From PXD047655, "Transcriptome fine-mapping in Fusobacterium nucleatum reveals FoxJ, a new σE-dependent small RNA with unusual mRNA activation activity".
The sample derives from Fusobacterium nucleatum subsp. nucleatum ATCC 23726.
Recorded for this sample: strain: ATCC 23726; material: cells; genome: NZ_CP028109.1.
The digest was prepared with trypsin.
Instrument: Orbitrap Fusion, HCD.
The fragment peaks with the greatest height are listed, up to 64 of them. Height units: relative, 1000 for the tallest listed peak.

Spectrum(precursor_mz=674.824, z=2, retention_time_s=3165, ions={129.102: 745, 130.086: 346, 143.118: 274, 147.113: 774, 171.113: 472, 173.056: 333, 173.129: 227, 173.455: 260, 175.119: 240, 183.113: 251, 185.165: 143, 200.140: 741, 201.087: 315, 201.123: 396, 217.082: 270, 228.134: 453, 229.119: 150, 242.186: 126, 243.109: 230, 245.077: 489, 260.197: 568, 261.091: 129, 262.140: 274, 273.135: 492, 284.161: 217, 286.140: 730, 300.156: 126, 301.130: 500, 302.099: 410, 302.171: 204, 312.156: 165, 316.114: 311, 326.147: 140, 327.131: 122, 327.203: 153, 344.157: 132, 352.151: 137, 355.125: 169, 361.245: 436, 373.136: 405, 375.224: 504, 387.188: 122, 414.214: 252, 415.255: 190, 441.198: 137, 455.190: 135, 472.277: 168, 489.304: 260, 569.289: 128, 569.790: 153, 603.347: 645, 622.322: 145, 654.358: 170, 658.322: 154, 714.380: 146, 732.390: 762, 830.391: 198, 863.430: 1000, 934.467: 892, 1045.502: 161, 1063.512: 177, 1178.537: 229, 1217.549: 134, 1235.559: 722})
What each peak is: 147.113 [y1], 260.197 [y2], 361.245 [y3], 489.304 [y4], 603.347 [y5], 732.390 [y6], 863.430 [y7], 934.467 [y8], 1063.512 [y9], 1178.537 [y10], 1235.559 [y11], 171.113 [b2], 286.140 [b3], 129.102 [y1-H2O], 130.086 [y1-NH3], 242.186 [y2-H2O], 472.277 [y4-NH3], 714.380 [y6-H2O], 1045.502 [y9-H2O], 1217.549 [y11-H2O], 143.118 [a2], 173.056 [internal GD], 201.087 [internal EA], 217.082 [internal DE-CO], 243.109 [internal NQ], 245.077 [internal DE], 261.091 [internal ME], 302.099 [internal GDE], 316.114 [internal DEA], 326.147 [internal NQT-H2O], 344.157 [internal NQT], 373.136 [internal GDEA]
Interpretation: IGDEAMENQTLK [confident, 99%]
Calculated mass: 1347.6340 Da
Backbone bonds with an ion: 11 of 11
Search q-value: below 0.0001
Protein's organism: Fusobacterium nucleatum
Order not shown by the fragments: none